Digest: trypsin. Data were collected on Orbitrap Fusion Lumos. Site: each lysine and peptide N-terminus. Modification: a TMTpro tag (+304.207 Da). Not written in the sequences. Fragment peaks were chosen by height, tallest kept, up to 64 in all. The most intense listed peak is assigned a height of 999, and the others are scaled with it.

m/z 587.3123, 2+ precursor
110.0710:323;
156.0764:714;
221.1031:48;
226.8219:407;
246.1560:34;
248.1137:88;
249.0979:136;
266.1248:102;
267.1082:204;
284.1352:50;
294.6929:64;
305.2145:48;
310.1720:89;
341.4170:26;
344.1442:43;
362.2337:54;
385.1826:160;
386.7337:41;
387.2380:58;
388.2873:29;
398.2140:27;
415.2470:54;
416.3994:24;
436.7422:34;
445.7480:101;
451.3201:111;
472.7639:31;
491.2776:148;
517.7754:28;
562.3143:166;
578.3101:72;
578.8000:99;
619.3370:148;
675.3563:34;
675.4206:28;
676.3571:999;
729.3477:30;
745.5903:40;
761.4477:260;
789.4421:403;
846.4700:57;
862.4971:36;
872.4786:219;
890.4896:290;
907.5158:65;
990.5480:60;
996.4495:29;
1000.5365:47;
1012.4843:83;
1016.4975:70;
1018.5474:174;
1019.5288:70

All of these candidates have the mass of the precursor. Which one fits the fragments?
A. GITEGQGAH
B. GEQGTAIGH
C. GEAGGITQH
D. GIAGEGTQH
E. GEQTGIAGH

Option: C; peptide: GEAGGITQH. b and y ions matched to peaks: 5 for A, 6 for B, 11 for C, 7 for D and 7 for E.

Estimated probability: 99%
Explained peaks: 676.3571: b_5; 156.0764: y_1; 789.4421: b_6; 110.0710: H immonium; 890.4896: b_7; 761.4477: a_6; 872.4786: b_7-H2O; 267.1082: y_2-NH3; 1018.5474: b_8; 562.3143: b_3; 385.1826: y_3; 491.2776: b_2; 619.3370: b_4; 266.1248: y_2-H2O; 578.8000: prec-NH3^2; 578.3101: prec-H2O^2; 990.5480: a_8; 362.2337: b_1; 284.1352: y_2; 305.2145: tag ion; 1000.5365: b_8-H2O; 862.4971: a_7